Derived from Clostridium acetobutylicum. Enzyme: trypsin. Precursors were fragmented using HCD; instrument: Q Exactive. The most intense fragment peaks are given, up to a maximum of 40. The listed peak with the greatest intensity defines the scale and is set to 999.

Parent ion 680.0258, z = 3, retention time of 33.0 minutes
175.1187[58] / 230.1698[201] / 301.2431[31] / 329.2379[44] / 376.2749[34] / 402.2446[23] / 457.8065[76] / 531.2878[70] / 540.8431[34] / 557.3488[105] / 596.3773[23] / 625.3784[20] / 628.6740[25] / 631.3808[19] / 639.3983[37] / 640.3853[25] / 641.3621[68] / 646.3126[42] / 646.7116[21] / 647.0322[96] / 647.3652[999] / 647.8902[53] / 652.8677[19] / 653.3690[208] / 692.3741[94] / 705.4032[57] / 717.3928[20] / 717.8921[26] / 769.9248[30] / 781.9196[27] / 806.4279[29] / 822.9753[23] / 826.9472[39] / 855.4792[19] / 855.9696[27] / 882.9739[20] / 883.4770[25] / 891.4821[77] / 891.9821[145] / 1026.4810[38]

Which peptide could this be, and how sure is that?
[TMT6plex]-VIDK[TMT6plex]PS[Phospho]VDDENIR
Confidence in the match: high, 99%

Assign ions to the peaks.
175.1187 y1 | 230.1698 tag ion | 301.2431 a1 | 329.2379 b1 | 402.2446 y3 | 457.8065 b4++ | 531.2878 y4 | 540.8431 b6-H3PO4++ | 557.3488 b3 | 646.3126 y5 | 647.3652 prec-H3PO4+++ | 647.8902 b8-H3PO4++ | 692.3741 y10-H3PO4++ | 705.4032 b9-H3PO4++ | 769.9248 b10-H3PO4++ | 806.4279 y12-H3PO4++ | 826.9472 b11-H3PO4++ | 1026.4810 y9-H3PO4

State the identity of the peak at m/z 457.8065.
You are looking at b4++ at m/z 457.8065, which corresponds to the first 4 residues (VIDK), charge 2+.